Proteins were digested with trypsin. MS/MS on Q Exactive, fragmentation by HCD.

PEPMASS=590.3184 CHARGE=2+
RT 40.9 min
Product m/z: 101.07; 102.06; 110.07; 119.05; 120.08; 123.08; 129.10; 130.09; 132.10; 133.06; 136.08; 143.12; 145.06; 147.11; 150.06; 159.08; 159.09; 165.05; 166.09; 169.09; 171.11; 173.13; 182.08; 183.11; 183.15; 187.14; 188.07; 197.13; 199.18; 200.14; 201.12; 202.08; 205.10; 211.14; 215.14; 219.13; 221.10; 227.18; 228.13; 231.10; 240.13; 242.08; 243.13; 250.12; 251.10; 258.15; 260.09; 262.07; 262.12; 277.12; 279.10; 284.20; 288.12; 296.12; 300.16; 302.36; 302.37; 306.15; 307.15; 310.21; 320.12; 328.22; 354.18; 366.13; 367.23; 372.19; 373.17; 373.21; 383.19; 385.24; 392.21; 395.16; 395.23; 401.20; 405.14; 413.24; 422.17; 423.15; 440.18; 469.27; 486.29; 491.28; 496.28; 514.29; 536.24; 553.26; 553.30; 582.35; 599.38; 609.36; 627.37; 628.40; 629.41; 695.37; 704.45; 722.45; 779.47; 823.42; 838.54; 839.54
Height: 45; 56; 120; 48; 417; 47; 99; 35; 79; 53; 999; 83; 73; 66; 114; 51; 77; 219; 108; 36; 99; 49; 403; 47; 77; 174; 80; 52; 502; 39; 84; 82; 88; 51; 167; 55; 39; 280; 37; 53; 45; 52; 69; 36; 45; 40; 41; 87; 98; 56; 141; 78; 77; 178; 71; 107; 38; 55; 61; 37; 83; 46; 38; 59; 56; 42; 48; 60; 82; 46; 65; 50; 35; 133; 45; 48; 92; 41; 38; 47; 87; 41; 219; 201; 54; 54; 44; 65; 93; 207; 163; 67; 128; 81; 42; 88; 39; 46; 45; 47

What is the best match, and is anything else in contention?
ILTEGLLGSNY (firm)

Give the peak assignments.
182.08: y(1), 296.12: y(2), 440.18: y(4), 553.26: y(5), 227.18: b(2), 328.22: b(3), 514.29: b(5), 627.37: b(6), 279.10: y(2)-NH3, 366.13: y(3)-NH3, 422.17: y(4)-H2O, 423.15: y(4)-NH3, 536.24: y(5)-NH3, 310.21: b(3)-H2O, 496.28: b(5)-H2O, 609.36: b(6)-H2O, 722.45: b(7)-H2O, 779.47: b(8)-H2O, 199.18: a(2), 486.29: a(5), 599.38: a(6), 240.13: LGS-H2O internal, 258.15: LGS internal, 284.20: GLL internal, 288.12: TEG internal, 300.16: EGL internal, 372.19: LGSN internal, 401.20: LTEG internal, 413.24: EGLL internal, 102.06: immonium E, 136.08: immonium Y

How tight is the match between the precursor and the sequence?
We calculate m/z 590.3164, so the error is +3.3 ppm.

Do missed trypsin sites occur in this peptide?
None present.

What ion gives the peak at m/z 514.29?
At m/z 514.29: b(5), corresponding to the first 5 residues (ILTEG), charge 1+.

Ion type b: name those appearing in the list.
b2, b3, b5 and b6.